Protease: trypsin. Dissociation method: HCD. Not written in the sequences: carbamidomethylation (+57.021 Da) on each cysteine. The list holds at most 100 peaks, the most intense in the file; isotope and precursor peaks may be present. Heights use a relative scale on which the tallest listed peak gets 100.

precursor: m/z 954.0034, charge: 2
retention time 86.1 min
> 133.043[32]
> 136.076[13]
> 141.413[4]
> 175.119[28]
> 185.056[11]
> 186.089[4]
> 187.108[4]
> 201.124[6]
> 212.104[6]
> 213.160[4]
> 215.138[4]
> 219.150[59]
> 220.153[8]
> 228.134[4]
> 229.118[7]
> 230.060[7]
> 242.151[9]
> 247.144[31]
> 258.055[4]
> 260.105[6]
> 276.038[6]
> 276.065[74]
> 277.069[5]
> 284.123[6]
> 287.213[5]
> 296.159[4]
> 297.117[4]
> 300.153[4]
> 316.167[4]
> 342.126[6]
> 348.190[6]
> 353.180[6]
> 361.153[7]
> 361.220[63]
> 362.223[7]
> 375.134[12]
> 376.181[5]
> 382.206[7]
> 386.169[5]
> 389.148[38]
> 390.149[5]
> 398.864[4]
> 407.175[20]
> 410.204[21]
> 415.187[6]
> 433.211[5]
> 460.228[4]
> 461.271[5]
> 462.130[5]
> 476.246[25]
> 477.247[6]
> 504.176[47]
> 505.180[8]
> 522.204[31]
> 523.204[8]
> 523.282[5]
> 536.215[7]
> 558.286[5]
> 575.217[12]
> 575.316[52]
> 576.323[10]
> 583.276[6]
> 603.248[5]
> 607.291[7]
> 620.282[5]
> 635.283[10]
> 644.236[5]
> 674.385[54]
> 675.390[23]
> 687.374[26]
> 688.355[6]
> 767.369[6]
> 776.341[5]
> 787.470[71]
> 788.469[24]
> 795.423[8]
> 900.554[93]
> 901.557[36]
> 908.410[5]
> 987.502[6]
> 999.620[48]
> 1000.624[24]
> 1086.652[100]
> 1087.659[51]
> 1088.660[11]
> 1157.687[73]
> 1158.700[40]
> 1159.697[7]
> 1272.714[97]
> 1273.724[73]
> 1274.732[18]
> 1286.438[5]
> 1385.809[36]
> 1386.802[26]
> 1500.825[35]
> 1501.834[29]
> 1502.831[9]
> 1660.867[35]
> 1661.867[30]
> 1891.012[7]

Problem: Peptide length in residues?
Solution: Residues: 17.

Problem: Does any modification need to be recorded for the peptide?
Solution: The answer is no.

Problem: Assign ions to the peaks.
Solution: 175.119 is y1+ +R; 361.220 is y3+ +SV; 476.246 is y4+ +D; 575.316 is y5+ +V; 674.385 is y6+ +V; 787.470 is y7+ +L; 900.554 is y8+ +L; 999.620 is y9+ +V; 1086.652 is y10+ +S; 1157.687 is y11+ +A; 1272.714 is y12+ +D; 1385.809 is y13+ +L; 1500.825 is y14+ +D; 1660.867 is y15+ +C; 247.144 is b2+ +FV; 407.175 is b3+ +C; 522.204 is b4+ +D; 635.283 is b5+ +L; 558.286 is y5-NH3+; 219.150 is a2+; 607.291 is a5+; 187.108 is int. SV; 201.124 is int. DL-CO; 213.160 is int. VL; 229.118 is int. DL; 260.105 is int. VC; 276.065 is int. CD; 375.134 is int. VCD; 389.148 is int. CDL; 504.176 is int. CDLD; 133.043 is Imm-C(cam); 220.153 is a2+ iso1; 277.069 is int. CD iso1; 362.223 is y3+ iso1; 390.149 is int. CDL iso1; 477.247 is y4+ iso1; 505.180 is int. CDLD iso1; 523.204 is b4+ iso1; 576.323 is y5+ iso1; 675.390 is y6+ iso1; 788.469 is y7+ iso1; 901.557 is y8+ iso1; 1000.624 is y9+ iso1; 1087.659 is y10+ iso1; 1088.660 is y10+ iso2; 1158.700 is y11+ iso1; 1159.697 is y11+ iso2; 1273.724 is y12+ iso1; 1274.732 is y12+ iso2; 1386.802 is y13+ iso1; 1501.834 is y14+ iso1; 1502.831 is y14+ iso2; 1661.867 is y15+ iso1

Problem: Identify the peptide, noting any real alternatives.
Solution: FVCDLDASVLLVVDSVR
Certainty: almost certain, 99%

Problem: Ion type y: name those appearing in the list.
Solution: y1, y3, y4, y5, y6, y7, y8, y9, y10, y11, y12, y13, y14 and y15.

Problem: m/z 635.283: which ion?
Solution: The annotation at m/z 635.283 is b5+, which stands for the first 5 residues (FVCDL), charge 1+.

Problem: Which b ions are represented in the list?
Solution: b2, b3, b4 and b5.